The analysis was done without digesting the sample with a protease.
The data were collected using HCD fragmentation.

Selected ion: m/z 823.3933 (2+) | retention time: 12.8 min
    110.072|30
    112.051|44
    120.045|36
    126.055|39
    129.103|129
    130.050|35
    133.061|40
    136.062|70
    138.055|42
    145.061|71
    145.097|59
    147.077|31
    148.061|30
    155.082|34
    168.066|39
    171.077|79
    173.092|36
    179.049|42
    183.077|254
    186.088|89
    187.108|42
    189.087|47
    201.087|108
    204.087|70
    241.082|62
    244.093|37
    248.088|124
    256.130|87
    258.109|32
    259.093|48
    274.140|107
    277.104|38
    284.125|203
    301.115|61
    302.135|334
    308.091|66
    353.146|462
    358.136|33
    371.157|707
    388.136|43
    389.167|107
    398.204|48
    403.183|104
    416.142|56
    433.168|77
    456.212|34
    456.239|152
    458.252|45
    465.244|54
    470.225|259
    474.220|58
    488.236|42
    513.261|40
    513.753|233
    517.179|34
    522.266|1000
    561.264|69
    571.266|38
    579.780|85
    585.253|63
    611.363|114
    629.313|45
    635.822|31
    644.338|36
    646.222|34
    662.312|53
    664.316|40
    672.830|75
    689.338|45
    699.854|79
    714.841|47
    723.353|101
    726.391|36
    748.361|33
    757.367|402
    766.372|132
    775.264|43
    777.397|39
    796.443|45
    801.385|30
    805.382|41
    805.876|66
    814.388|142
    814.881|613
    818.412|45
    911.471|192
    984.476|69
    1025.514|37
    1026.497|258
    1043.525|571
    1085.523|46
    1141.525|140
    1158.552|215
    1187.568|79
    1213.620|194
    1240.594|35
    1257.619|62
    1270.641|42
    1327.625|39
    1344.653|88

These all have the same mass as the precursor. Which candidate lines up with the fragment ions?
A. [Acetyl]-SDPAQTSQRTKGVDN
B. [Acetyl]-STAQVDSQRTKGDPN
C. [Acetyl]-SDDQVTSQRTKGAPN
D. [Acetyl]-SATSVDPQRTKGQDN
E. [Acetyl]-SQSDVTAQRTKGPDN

It's D: [Acetyl]-SATSVDPQRTKGQDN.

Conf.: very high
Fragment ions: y1 133.061 | y2 248.088 | y4 433.168 | y5 561.264 | y6 662.312 | y7 818.412 | y9 1043.525 | y9(2+) 522.266 | y10 1158.552 | y10(2+) 579.780 | y11 1257.619 | y11(2+) 629.313 | y12 1344.653 | y12(2+) 672.830 | y13(2+) 723.353 | b1 130.050 | b2 201.087 | b3 302.135 | b4 389.167 | b5 488.236 | b9 984.476 | b10 1085.523 | b11 1213.620 | b12 1270.641 | b12(2+) 635.822 | b13(2+) 699.854 | b14(2+) 757.367 | y3-H2O 358.136 | y4-NH3 416.142 | y7-NH3 801.385 | y9-H2O 1025.514 | y9-NH3 1026.497 | y9-H2O(2+) 513.261 | y9-NH3(2+) 513.753 | y10-NH3 1141.525 | y10-NH3(2+) 571.266 | y11-NH3 1240.594 | y12-NH3 1327.625 | y12-NH3(2+) 664.316 | y13-NH3(2+) 714.841 | b2-H2O 183.077 | b3-H2O 284.125 | b4-H2O 371.157 | b5-H2O 470.225 | b6-H2O 585.253 | b14-H2O(2+) 748.361 | a2 173.092 | a3 274.140 | precursor-H2O(2+) 814.388 | precursor-NH3(2+) 814.881 | int TS-H2O 171.077 | int GQ 186.088 | int SV 187.108 | int TS 189.087 | int QD 244.093 | int GQD 301.115 | int TSVD 403.183 | int PQRTK 611.363